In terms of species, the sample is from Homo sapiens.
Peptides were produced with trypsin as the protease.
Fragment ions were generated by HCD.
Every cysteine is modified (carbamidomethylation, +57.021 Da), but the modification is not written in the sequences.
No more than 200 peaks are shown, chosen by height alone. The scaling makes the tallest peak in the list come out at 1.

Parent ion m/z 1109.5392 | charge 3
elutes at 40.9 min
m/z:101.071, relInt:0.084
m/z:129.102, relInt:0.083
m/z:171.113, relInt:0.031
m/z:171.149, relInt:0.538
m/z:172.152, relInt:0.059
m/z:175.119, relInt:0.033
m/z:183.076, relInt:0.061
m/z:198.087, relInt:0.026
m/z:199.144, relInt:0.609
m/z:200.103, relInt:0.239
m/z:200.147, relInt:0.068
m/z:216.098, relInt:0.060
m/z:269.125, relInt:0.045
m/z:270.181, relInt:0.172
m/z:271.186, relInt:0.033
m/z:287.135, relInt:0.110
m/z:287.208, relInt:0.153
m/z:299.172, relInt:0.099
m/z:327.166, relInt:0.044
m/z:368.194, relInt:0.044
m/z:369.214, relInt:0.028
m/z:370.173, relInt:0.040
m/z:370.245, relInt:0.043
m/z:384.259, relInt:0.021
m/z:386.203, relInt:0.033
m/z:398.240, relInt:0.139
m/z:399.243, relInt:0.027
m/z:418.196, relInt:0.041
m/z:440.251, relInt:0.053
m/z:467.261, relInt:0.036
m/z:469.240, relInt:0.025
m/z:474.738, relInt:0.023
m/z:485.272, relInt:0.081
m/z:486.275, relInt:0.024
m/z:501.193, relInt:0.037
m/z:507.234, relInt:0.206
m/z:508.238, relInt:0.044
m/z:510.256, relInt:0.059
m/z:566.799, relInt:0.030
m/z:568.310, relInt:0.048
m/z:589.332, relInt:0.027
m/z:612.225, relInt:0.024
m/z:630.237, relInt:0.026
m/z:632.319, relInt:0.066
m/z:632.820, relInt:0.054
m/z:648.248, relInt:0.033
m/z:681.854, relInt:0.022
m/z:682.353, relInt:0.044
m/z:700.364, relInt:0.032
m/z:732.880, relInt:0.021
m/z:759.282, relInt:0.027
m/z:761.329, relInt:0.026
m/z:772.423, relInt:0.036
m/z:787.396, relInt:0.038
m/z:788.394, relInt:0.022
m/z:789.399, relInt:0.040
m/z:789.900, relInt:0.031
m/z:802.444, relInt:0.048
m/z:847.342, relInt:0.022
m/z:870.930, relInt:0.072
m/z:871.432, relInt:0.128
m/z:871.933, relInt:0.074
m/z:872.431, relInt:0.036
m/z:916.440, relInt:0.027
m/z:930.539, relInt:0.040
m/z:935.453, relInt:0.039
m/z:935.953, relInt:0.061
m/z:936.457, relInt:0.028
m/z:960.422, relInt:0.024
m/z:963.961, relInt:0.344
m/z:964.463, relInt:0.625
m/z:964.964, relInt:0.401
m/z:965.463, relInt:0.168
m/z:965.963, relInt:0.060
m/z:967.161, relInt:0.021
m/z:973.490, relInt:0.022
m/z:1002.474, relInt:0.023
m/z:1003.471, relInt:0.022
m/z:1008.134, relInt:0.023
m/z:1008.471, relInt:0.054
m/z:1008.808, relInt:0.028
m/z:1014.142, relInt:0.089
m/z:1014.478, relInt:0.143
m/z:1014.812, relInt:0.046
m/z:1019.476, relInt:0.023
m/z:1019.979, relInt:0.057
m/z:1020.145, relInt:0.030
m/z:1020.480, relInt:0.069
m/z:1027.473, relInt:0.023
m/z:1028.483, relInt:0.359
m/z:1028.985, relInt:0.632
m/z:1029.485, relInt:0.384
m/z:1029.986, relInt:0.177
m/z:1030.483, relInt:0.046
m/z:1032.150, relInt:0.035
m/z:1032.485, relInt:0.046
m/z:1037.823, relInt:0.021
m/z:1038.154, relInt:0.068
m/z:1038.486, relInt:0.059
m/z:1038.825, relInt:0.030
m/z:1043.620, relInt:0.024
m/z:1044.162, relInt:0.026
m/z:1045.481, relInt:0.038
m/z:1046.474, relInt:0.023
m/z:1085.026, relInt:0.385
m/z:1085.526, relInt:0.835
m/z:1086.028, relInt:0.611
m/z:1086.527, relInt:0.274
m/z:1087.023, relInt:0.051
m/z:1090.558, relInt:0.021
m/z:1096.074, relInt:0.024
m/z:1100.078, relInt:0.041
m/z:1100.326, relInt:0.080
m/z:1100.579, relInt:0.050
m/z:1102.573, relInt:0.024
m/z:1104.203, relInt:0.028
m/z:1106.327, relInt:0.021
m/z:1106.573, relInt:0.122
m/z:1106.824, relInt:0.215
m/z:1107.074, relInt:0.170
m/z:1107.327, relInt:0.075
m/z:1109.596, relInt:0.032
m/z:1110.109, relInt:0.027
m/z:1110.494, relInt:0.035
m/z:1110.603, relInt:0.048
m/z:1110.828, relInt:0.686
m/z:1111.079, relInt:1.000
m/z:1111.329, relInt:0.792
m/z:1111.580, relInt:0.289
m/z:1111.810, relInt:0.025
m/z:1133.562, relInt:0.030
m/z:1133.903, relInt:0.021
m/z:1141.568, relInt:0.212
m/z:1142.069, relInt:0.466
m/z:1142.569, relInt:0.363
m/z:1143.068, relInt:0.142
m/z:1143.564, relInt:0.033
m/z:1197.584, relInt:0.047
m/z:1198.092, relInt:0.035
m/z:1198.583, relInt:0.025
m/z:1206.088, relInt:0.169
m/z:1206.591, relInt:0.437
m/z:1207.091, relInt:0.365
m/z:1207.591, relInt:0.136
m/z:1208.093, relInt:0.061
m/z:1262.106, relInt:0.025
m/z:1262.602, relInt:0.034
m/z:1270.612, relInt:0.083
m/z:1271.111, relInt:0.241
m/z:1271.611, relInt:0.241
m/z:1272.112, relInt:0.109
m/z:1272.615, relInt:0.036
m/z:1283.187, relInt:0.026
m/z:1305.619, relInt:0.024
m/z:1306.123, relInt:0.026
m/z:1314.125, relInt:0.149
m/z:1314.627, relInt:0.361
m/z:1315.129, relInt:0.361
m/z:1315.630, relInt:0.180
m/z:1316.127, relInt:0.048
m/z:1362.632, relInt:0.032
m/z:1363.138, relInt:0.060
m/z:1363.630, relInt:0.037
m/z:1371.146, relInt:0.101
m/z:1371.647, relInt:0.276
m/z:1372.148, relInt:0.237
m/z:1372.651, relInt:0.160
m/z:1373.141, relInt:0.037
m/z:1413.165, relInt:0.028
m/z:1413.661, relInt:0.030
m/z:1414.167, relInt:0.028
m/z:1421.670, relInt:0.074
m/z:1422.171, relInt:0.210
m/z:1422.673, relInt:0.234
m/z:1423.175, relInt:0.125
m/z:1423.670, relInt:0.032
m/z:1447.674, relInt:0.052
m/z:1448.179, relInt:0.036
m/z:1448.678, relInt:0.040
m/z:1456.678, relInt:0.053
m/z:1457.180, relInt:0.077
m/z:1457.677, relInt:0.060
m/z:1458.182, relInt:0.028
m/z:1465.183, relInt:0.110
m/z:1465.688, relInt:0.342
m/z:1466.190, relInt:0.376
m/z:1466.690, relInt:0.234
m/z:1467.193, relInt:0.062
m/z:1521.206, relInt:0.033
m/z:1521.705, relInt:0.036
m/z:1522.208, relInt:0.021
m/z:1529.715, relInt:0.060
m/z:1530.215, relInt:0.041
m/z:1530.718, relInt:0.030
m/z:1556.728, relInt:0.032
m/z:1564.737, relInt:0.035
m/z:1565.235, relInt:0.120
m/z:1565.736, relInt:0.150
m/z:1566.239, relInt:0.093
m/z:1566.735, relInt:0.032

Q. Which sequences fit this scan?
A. VVAQSTNSEEIIEGEYNTVMLAIGRDACTR (99%)

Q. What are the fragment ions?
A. 175.119 (y1), 507.234 (y4), 418.196 (y7²⁺), 474.738 (y8²⁺), 510.256 (y9²⁺), 566.799 (y10²⁺), 632.319 (y11²⁺), 681.854 (y12²⁺), 789.399 (y14²⁺), 870.930 (y15²⁺), 935.453 (y16²⁺), 963.961 (y17²⁺), 1028.483 (y18²⁺), 1085.026 (y19²⁺), 1141.568 (y20²⁺), 1206.088 (y21²⁺), 1270.612 (y22²⁺), 1314.125 (y23²⁺), 1371.146 (y24²⁺), 1421.670 (y25²⁺), 1465.183 (y26²⁺), 1564.737 (y28²⁺), 199.144 (b2), 270.181 (b3), 398.240 (b4), 485.272 (b5), 700.364 (b7), 787.396 (b8), 916.440 (b9), 1045.481 (b10), 761.329 (y6-NH3), 1002.474 (y9-NH3), 1019.476 (y18-H2O²⁺), 1019.979 (y18-NH3²⁺), 1197.584 (y21-NH3²⁺), 1262.106 (y22-NH3²⁺), 1305.619 (y23-NH3²⁺), 1362.632 (y24-NH3²⁺), 1413.165 (y25-NH3²⁺), 1456.678 (y26-NH3²⁺), 467.261 (b5-H2O), 568.310 (b6-H2O), 682.353 (b7-H2O), 1027.473 (b10-H2O), 171.149 (a2), 370.245 (a4), 269.125 (int. AQS-H2O), 287.135 (int. AQS), 299.172 (int. VAQ), 386.203 (int. VAQS), 101.071 (imm. Q), 172.152 (a2 M+1), 200.147 (b2 M+1), 271.186 (b3 M+1), 399.243 (b4 M+1), 486.275 (b5 M+1), 508.238 (y4 M+1), 632.820 (y11²⁺ M+1), 788.394 (b8 M+1), 789.900 (y14²⁺ M+1), 871.432 (y15²⁺ M+1), 871.933 (y15²⁺ M+2), 872.431 (y15²⁺ M+3), 935.953 (y16²⁺ M+1), 936.457 (y16²⁺ M+2), 964.463 (y17²⁺ M+1), 964.964 (y17²⁺ M+2), 965.463 (y17²⁺ M+3), 1003.471 (y9-NH3 M+1), 1020.480 (y18-NH3²⁺ M+1), 1028.985 (y18²⁺ M+1), 1029.485 (y18²⁺ M+2), 1029.986 (y18²⁺ M+3), 1085.526 (y19²⁺ M+1), 1086.028 (y19²⁺ M+2), 1086.527 (y19²⁺ M+3), 1142.069 (y20²⁺ M+1), 1142.569 (y20²⁺ M+2), 1143.068 (y20²⁺ M+3), 1198.092 (y21-NH3²⁺ M+1), 1206.591 (y21²⁺ M+1), 1207.091 (y21²⁺ M+2), 1207.591 (y21²⁺ M+3), 1262.602 (y22-NH3²⁺ M+1), 1271.111 (y22²⁺ M+1), 1271.611 (y22²⁺ M+2), 1272.112 (y22²⁺ M+3), 1306.123 (y23-NH3²⁺ M+1), 1314.627 (y23²⁺ M+1), 1315.129 (y23²⁺ M+2), 1315.630 (y23²⁺ M+3), 1363.138 (y24-NH3²⁺ M+1), 1363.630 (y24-NH3²⁺ M+2), 1371.647 (y24²⁺ M+1), 1372.148 (y24²⁺ M+2), 1372.651 (y24²⁺ M+3), 1413.661 (y25-NH3²⁺ M+1), 1414.167 (y25-NH3²⁺ M+2), 1422.171 (y25²⁺ M+1), 1422.673 (y25²⁺ M+2), 1423.175 (y25²⁺ M+3), 1457.180 (y26-NH3²⁺ M+1), 1457.677 (y26-NH3²⁺ M+2), 1458.182 (y26-NH3²⁺ M+3), 1465.688 (y26²⁺ M+1), 1466.190 (y26²⁺ M+2), 1466.690 (y26²⁺ M+3), 1565.235 (y28²⁺ M+1), 1565.736 (y28²⁺ M+2), 1566.239 (y28²⁺ M+3)

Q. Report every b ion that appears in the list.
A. b2, b3, b4, b5, b7, b8, b9 and b10.